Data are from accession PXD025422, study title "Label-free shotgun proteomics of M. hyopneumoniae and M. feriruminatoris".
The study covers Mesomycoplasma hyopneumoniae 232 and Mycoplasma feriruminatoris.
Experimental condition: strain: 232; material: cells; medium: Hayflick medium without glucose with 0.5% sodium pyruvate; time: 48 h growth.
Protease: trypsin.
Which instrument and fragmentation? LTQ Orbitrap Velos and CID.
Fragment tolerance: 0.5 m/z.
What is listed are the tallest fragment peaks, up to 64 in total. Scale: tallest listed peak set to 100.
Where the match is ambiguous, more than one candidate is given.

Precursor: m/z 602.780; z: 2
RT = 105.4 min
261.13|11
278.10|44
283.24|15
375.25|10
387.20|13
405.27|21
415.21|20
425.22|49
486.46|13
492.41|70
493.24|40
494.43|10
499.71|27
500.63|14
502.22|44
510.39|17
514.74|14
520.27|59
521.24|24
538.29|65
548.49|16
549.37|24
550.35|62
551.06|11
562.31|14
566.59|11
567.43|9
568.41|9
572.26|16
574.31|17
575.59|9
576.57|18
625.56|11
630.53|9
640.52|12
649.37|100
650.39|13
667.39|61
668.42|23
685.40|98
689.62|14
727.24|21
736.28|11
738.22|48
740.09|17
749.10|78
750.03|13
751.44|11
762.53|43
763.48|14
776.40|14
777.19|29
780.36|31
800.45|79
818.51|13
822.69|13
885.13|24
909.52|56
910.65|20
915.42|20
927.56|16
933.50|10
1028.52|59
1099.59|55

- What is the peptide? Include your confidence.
  YNFLFDDLAS 99%

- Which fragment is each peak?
  y4: 405.27
y5 +D: 520.27
y6 +F: 667.39
y7 +L: 780.36
y8 +F: 927.56
b2 +YN: 278.10
b3 +F: 425.22
b4 +L: 538.29
b5 +F: 685.40
b6 +D: 800.45
b7 +D: 915.42
b8 +L: 1028.52
b9 +A: 1099.59
y4-H2O: 387.20
b2-NH3: 261.13
a4: 510.39
y6 13C: 668.42

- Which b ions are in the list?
  b2, b3, b4, b5, b6, b7, b8 and b9.

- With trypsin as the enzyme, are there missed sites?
  Zero.